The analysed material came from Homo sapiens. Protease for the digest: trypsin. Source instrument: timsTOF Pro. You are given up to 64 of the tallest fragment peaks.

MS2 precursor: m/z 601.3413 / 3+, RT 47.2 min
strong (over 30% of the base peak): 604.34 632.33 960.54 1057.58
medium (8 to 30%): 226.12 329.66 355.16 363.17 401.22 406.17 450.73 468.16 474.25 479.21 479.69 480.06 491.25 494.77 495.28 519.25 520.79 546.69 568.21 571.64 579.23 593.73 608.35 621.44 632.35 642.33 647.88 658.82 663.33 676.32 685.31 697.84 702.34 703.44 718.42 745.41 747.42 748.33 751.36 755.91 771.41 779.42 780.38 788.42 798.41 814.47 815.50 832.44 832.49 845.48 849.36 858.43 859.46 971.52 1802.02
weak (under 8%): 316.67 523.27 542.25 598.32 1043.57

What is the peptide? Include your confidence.
ILMHHIPEQTTQLLK (99%)

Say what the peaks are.
316.67: b5++ | 355.16: int(PEQ) | 495.28: b4 | 519.25: int(LMHH) | 520.79: y9-NH3++ | 604.34: a5 | 632.33: b5 | 642.33: b11-H2O++ | 703.44: y6 | 745.41: b6 | 779.42: y13-H2O++ | 788.42: y13++ | 814.47: y7-NH3 | 960.54: y8 | 971.52: b8 | 1057.58: y9

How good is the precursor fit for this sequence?
Since the calculated m/z is 601.3380, the error works out to +5.6 ppm.